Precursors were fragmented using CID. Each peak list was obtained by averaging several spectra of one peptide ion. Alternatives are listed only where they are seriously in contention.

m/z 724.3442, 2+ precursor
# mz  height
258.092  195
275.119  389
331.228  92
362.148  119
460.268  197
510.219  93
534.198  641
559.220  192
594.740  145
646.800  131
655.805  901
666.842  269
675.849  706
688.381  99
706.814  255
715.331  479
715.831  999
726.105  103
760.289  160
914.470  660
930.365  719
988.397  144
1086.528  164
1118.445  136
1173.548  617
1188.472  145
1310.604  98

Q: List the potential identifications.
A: HHSGDPEIDEALK
Assignment confidence: high

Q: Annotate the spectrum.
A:
331.228 → y3
460.268 → y4
688.381 → y6
914.470 → y8
1086.528 → y10
1173.548 → y11
1310.604 → y12
655.805 → y12^2
275.119 → b2
362.148 → b3
534.198 → b5
760.289 → b7
988.397 → b9
559.220 → b10^2
1188.472 → b11
594.740 → b11^2
646.800 → y12-H2O^2
715.331 → precursor-H2O^2

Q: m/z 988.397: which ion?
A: m/z 988.397, ion b9, the first 9 residues (HHSGDPEID), charge 1+.